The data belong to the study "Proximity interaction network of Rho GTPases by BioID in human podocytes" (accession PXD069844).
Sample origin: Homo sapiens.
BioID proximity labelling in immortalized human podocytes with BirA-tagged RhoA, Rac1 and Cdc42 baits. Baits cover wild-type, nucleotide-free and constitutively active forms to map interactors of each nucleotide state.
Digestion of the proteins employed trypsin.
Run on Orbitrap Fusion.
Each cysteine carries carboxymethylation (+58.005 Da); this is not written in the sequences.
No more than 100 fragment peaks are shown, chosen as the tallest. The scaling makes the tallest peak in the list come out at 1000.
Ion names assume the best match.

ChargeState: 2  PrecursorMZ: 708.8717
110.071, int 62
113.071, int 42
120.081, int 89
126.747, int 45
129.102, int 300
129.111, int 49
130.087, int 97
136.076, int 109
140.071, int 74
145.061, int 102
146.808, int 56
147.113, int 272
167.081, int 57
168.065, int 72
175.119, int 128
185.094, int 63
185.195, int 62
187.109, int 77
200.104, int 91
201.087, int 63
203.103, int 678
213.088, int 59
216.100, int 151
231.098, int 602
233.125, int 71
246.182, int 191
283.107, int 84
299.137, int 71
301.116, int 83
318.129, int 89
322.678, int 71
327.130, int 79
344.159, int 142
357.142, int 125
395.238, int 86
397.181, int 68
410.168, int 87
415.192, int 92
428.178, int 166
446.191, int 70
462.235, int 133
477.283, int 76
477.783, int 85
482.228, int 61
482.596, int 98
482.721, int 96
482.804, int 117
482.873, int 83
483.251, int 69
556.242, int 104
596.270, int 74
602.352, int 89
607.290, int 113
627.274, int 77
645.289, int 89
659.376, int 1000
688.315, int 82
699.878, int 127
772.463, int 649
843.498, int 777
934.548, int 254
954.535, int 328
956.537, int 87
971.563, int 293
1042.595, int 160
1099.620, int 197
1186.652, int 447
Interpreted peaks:
147.11	y1 +K
246.18	y2 +V
602.35	y5 +NEL
659.38	y6 +G
772.46	y7 +L
843.50	y8 +A
971.56	y9 +Q
1042.60	y10 +A
1099.62	y11 +G
1186.65	y12 +S
231.10	b2 +TE
318.13	b3 +S
446.19	b5 +GA
645.29	b7 +QA
129.10	y1-H2O
130.09	y1-NH3
954.54	y9-NH3
477.28	y9-H2O 2+
213.09	b2-H2O
357.14	b4-H2O
428.18	b5-H2O
556.24	b6-H2O
627.27	b7-H2O
203.10	a2
699.88	prec-H2O 2+
145.06	internal SG
200.10	internal AQ
216.10	internal SGA
283.11	internal GNE-H2O
301.12	internal GNE
344.16	internal SGAQ
477.78	y9-H2O 2+ M+1
Best match: TESGAQALGNELVK (prob. 0.99)
Modifications: none | Explained intensity: 73% | Backbone bonds with an ion: 10 of 13 | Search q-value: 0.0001 | From protein: Dedicator of cytokinesis protein 9 (DOCK9, Q9BZ29) | Location: 838-851 | Neutral mass: 1415.729 Da | Order not fixed by the main ion series: T1-E2, N10-L12